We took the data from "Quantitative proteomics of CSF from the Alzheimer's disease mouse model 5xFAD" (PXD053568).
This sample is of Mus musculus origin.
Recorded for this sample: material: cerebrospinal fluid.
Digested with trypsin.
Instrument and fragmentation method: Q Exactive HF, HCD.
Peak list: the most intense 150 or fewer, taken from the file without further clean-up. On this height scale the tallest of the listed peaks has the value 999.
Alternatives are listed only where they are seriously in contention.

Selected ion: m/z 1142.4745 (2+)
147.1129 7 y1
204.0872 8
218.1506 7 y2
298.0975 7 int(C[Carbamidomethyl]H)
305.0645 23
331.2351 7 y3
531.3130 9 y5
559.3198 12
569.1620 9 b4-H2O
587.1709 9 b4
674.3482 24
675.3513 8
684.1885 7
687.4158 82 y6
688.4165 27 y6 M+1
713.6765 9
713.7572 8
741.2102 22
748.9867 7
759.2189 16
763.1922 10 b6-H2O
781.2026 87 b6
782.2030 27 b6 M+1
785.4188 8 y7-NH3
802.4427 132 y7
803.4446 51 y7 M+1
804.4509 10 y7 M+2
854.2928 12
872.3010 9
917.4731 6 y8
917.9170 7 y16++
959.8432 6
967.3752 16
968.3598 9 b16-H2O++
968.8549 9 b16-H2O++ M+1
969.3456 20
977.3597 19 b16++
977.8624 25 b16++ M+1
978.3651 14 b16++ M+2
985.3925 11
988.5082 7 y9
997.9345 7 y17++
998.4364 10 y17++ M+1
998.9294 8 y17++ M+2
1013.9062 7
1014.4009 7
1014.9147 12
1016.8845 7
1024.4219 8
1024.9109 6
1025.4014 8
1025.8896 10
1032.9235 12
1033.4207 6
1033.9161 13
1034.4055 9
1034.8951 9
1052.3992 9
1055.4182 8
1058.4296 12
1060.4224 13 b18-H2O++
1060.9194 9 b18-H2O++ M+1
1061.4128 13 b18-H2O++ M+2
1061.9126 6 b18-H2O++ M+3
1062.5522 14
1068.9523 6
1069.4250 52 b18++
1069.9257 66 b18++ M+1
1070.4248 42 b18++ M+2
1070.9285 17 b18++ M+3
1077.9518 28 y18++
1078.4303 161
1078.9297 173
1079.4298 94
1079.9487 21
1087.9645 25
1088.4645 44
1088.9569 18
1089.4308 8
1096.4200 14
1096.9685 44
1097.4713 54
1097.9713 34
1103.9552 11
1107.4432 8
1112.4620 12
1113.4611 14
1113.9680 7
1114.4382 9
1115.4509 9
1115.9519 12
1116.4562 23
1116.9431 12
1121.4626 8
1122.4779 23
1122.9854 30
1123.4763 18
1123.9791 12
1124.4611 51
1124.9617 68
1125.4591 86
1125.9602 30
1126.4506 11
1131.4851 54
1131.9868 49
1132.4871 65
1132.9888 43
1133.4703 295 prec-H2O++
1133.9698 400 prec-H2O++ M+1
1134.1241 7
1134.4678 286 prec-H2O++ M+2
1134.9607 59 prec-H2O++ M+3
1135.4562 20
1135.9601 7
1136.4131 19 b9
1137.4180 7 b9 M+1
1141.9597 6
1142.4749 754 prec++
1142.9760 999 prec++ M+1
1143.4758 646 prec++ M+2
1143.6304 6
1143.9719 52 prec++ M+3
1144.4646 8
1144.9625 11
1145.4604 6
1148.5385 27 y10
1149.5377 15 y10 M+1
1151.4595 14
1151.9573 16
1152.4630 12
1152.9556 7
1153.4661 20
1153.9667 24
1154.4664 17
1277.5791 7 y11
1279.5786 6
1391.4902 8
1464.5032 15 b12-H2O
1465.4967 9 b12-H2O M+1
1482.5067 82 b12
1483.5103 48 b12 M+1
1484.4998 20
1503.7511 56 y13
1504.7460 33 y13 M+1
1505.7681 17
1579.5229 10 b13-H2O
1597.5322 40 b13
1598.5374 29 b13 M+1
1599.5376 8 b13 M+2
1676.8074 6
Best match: EC[Carbamidomethyl]C[Carbamidomethyl]HGDLLEC[Carbamidomethyl]ADDRAELAK with a sodium ion in place of a proton (+21.982 Da) (unlocalised), 90%
Species: Mus musculus; Measured neutral mass: 2282.934 Da